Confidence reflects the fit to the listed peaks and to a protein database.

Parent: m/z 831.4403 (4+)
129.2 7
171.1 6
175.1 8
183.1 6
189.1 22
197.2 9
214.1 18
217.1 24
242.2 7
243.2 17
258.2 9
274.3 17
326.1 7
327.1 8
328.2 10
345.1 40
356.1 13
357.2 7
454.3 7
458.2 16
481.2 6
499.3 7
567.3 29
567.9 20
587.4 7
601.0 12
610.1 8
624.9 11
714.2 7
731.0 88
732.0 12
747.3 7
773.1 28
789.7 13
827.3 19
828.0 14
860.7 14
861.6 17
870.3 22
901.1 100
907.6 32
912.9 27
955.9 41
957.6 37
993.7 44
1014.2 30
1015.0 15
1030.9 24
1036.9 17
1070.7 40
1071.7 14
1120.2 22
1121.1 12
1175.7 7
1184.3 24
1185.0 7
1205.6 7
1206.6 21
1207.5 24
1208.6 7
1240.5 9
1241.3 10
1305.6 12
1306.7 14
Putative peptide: SEQLEQQLQVLLLPKDPDDERNAFLEVR [0.99]
Calculated monoisotopic mass: 3321.7205 Da | Neutral mass: 3321.732 Da | Residues whose order the peaks leave open: S1-E2, P14-D16, P17-D18, E20-E26
What each peak is:
175.1 → y1
274.3 → y2
567.3 → y9²⁺
624.9 → y10²⁺
731.0 → y12²⁺
901.1 → y15²⁺
957.6 → y16²⁺
1014.2 → y17²⁺
1070.7 → y18²⁺
714.2 → y18³⁺
1120.2 → y19²⁺
747.3 → y19³⁺
1184.3 → y20²⁺
1240.5 → y21²⁺
870.3 → y22³⁺
912.9 → y23³⁺
955.9 → y24³⁺
993.7 → y25³⁺
217.1 → b2
345.1 → b3
458.2 → b4
587.4 → b5
499.3 → y4-NH3
327.1 → b3-H2O
328.2 → b3-NH3
189.1 → a2

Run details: The protease here was trypsin. Acquisition: HCD on Orbitrap Fusion. Fragment tolerance: 0.5 m/z.